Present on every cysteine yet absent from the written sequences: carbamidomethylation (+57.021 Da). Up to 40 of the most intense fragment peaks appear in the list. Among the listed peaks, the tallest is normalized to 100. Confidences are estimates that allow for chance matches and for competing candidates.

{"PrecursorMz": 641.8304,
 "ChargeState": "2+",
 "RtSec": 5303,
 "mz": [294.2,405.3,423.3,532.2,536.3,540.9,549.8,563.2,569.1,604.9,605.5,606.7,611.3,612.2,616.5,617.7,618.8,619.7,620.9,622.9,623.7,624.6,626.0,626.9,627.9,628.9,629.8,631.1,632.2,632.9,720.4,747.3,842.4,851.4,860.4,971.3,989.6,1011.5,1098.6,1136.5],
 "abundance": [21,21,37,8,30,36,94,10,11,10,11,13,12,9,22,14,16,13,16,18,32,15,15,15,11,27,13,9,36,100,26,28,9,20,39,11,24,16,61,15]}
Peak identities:
- 294.2: y2 +FK
- 423.3: y3 +E
- 536.3: y4 +L
- 720.4: y6 +AL
- 851.4: y7 +M
- 1011.5: y8 +C
- 1098.6: y9 +S
- 549.8: y9^2+
- 563.2: b5
- 747.3: b7 +AL
- 860.4: b8 +L
- 989.6: b9 +E
- 1136.5: b10 +F
- 540.9: y9-18^2+
- 842.4: b8-18
- 632.9: p-18^2+
Top hit: ALSCMALLEFK (0.99)
Error: +0.1 ppm
Explained intensity: 60%
Backbone bonds with an ion: 8 of 10
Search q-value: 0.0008
Precursor neutral mass: 1281.646 Da
Stretches of unproven order: A1-L2, A6-L7

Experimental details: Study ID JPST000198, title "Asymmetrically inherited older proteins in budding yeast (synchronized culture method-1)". The sample was prepared from Saccharomyces cerevisiae. Recorded for this sample: material: mother cells; treatment: alpha-factor synchronization; time: one cell cycle after G1 release; fraction: fraction 12. enzyme=trypsin. Instrument used: LTQ Orbitrap. Fragment tolerance: 0.5 m/z.